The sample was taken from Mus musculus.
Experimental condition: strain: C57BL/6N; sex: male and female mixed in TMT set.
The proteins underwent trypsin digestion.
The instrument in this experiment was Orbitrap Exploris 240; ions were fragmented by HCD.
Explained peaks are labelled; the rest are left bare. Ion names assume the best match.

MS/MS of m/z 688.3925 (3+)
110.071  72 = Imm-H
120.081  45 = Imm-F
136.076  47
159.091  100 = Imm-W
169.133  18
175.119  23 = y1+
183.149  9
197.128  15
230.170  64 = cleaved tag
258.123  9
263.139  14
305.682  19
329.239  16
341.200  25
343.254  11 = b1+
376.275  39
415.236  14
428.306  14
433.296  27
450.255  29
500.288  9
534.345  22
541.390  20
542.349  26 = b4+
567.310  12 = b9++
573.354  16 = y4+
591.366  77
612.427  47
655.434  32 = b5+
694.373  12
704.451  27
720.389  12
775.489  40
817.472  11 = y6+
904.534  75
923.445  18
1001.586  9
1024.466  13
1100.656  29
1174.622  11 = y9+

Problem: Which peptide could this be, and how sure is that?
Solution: (+229.16)-LAGALPHEDLPFWLVR (prob. 99%)

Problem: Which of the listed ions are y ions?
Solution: y1, y4, y6 and y9.

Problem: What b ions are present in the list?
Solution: b1, b4, b5 and b9.

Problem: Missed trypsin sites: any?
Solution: There are none.

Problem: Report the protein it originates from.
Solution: Lipase maturation factor 2 (Lmf2, Q8C3X8), residues 156 to 171.